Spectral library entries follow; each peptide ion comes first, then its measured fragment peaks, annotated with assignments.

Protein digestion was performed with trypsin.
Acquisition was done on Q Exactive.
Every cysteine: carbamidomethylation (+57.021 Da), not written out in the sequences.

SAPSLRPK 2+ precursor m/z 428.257
mz=129.102, height=0.046, assignment=y1-H2O / mz=131.082, height=0.391, assignment=a2
mz=147.113, height=0.015, assignment=y1 / mz=157.097, height=0.051, assignment=PS-CO internal
mz=159.077, height=0.167, assignment=b2 / mz=185.092, height=0.057, assignment=PS internal
mz=244.165, height=0.033, assignment=y2 / mz=276.170, height=0.018
mz=285.174, height=0.040 / mz=340.217, height=0.042, assignment=y6-H2O++
mz=340.712, height=0.024, assignment=y6-NH3++ / mz=349.221, height=1.000, assignment=y6++
mz=357.224, height=0.019, assignment=SLR internal / mz=384.740, height=0.019, assignment=y7++
mz=400.267, height=0.030, assignment=y3 / mz=454.276, height=0.043, assignment=PSLR internal
mz=472.287, height=0.026 / mz=513.351, height=0.114, assignment=y4
mz=569.341, height=0.060 / mz=582.372, height=0.032, assignment=y5-H2O
mz=583.360, height=0.021, assignment=y5-NH3 / mz=600.383, height=0.473, assignment=y5
mz=610.367, height=0.050 / mz=679.427, height=0.015, assignment=y6-H2O
mz=680.411, height=0.026, assignment=y6-NH3 / mz=697.436, height=0.440, assignment=y6
Match confidence: 99%